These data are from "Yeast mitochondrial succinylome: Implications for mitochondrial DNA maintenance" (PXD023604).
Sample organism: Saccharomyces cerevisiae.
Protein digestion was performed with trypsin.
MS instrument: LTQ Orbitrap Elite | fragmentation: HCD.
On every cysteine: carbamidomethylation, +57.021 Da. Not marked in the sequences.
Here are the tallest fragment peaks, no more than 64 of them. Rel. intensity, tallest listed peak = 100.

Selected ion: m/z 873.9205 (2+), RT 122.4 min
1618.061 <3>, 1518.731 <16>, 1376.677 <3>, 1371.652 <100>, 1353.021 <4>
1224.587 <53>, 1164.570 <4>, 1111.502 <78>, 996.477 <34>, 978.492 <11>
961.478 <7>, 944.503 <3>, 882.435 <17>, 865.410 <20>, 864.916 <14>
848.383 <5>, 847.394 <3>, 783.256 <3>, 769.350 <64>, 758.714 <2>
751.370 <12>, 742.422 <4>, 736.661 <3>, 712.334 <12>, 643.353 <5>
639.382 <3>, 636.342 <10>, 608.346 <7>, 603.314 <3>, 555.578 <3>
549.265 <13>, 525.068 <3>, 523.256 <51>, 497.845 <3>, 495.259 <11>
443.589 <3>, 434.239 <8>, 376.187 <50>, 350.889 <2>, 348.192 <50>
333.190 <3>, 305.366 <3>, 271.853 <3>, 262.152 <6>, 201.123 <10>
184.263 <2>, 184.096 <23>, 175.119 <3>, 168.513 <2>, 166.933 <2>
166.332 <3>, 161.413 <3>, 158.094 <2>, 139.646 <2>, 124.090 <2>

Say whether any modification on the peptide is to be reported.
Yes. What should be reported: succinylation on K1.

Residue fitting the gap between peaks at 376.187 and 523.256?
A difference of 147.069 is observed; it matches phenylalanine (F), residue mass 147.068.

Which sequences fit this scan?
K[Succinyl]FFIDNLGYDTASR (99%)

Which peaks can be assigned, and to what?
* 175.119 = y1 +R
* 262.152 = y2 +S
* 333.190 = y3 +A
* 434.239 = y4 +T
* 549.265 = y5 +D
* 712.334 = y6 +Y
* 769.350 = y7 +G
* 882.435 = y8 +L
* 996.477 = y9 +N
* 1111.502 = y10 +D
* 1224.587 = y11 +I
* 1371.652 = y12 +F
* 1518.731 = y13 +F
* 376.187 = b2 +K[Succinyl]F
* 523.256 = b3 +F
* 636.342 = b4 +I
* 751.370 = b5 +D
* 865.410 = b6 +N
* 978.492 = b7 +L
* 158.094 = y1-NH3
* 847.394 = b6-H2O
* 848.383 = b6-NH3
* 961.478 = b7-NH3
* 201.123 = a1
* 348.192 = a2
* 495.259 = a3
* 608.346 = a4
* 864.916 = precursor-H2O²⁺

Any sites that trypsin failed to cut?
Count: 0.

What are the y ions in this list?
y1, y2, y3, y4, y5, y6, y7, y8, y9, y10, y11, y12 and y13.